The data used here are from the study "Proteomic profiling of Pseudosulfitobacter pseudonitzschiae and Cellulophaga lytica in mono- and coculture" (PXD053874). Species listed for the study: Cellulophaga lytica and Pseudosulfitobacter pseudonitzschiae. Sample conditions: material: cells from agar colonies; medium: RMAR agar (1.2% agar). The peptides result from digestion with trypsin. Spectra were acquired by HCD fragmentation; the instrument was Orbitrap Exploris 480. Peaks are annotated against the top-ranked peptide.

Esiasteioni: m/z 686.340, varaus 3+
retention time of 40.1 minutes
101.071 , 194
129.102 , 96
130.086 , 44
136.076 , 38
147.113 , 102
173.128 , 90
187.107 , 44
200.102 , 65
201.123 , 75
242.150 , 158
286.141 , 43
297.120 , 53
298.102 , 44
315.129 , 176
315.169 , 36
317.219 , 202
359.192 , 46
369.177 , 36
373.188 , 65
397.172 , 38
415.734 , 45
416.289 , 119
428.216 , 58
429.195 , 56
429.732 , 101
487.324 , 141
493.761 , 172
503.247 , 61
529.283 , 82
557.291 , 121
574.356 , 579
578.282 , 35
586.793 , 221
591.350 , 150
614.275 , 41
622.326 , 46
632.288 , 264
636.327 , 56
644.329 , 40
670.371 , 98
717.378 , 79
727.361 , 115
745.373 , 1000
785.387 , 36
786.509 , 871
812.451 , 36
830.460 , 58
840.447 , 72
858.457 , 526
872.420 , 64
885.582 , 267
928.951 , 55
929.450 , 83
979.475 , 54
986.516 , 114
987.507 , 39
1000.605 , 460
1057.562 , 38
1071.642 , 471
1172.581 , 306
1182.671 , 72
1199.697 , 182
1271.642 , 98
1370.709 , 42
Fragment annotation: y1 (147.113) | y7 (785.387) | y8 (872.420) | y16²⁺ (928.951) | y17²⁺ (979.475) | b2 (201.123) | b3 (315.169) | y1-H2O (129.102) | y1-NH3 (130.086) | a2 (173.128) | immonium Q (101.071) | immonium Y (136.076) | y16²⁺+i (929.450)
Rank 1: VTNSIQHLEYSFADAFSK
Reliability: probable, 90%
Calculated mass: 2055.9902 Da; Bonds covered: 6 of 17; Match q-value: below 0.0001; Protein's organism: Cellulophaga lytica
Apparently also in the isolation window: TSKGEEIIQADVVLSAVGIK, charge 3, m/z 686.39; its peaks: y3 (317.219) | y4 (416.289) | y5 (487.324) | b5 (503.247) | y6 (574.356) | b6 (632.288) | b7 (745.373) | y8 (786.509) | b8 (858.457) | y9 (885.582) | b9 (986.516) | y10 (1000.605) | b10 (1057.562) | y11 (1071.642) | b11 (1172.581)